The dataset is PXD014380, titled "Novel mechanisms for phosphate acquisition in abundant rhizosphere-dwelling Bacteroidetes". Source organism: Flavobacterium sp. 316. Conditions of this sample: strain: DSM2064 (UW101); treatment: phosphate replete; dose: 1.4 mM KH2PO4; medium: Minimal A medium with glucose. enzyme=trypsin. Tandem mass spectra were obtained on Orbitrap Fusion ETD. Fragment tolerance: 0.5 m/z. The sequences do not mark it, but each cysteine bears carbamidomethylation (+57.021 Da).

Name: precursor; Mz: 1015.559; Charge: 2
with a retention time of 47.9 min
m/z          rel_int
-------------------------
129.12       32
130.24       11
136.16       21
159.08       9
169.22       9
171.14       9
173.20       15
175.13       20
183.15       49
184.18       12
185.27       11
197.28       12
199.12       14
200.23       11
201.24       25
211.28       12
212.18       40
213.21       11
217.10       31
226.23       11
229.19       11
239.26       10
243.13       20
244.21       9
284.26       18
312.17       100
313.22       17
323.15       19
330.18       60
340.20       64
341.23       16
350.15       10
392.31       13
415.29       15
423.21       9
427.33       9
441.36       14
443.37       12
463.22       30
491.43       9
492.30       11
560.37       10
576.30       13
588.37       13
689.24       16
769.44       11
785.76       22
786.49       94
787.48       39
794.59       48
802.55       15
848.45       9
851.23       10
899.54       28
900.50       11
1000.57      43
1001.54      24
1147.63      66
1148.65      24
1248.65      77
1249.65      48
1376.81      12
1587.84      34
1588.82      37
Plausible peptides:
1. LSEIPNKTFTLPLIAGCR | 99%
Theoretical neutral mass: 2029.1030 Da
Share of listed intensity explained: 64%
Backbone bonds with an ion: 14 of 17
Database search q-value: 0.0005
Measured neutral mass: 2029.103 Da
Order taken from the database: L1-S2, P5-N6, P12-L13
Identified fragments:
mz,ion
173.20,a2
175.13,y1
183.15,b2-H2O
201.24,b2
312.17,b3-H2O
330.18,b3
392.31,y3
415.29,a4
443.37,b4
463.22,y4
576.30,y5
689.24,y6 or y12 2+
769.44,y7-NH3
786.49,y7
787.48,y7 13C
794.59,y14 2+
848.45,b16 2+
851.23,y15 2+
899.54,y8
900.50,y8 13C
1000.57,y9
1001.54,y9 13C
1147.63,y10
1148.65,y10 13C
1248.65,y11
1249.65,y11 13C
1376.81,y12
1587.84,y14
1588.82,y14 13C